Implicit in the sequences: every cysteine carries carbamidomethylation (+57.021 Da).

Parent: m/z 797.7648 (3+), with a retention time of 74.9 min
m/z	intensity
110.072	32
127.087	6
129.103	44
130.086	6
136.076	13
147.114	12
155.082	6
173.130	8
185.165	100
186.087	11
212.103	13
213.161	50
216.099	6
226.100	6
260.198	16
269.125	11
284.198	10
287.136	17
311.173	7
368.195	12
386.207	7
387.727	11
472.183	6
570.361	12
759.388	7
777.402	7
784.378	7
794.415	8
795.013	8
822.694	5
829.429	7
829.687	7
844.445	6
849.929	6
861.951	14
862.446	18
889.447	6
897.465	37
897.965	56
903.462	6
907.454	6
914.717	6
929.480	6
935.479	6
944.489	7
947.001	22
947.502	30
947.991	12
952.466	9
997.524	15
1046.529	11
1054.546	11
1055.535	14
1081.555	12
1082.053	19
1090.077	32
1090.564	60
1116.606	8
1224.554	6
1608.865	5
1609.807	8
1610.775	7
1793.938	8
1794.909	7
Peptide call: VIANTVANTEYVERFNPNVLK (0.99)
Mass error: +5.5 ppm
Residues the ladder does not order: V1-I2, N8-N16, P17-V19
Fragment ions: y1-H2O+ = 129.103, y1-NH3+ = 130.086, immonium Y = 136.076, y1+ = 147.114, a2+ = 185.165, int(AN) = 186.087, int(NP) = 212.103, b2+ = 213.161, int(NT) = 216.099, y2+ = 260.198, int(ANT-H2O) = 269.125, b3+ = 284.198, int(ANT) = 287.136, int(PNV) = 311.173, int(ANTV) = 386.207, y5+ = 570.361, y14++ = 861.951, y14++ iso1 = 862.446, y15++ = 897.465, y15++ iso1 = 897.965, y16++ = 947.001, y16++ iso1 = 947.502, y17++ = 997.524, y18++ = 1054.546, y19-NH3++ = 1081.555, y19-NH3++ iso1 = 1082.053, y19++ = 1090.077, y15+ = 1793.938

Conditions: Species in the dataset: Anolis carolinensis and Pogona vitticeps. For digestion, trypsin was used. Spectra were acquired by HCD fragmentation; the instrument was Orbitrap Exploris 480.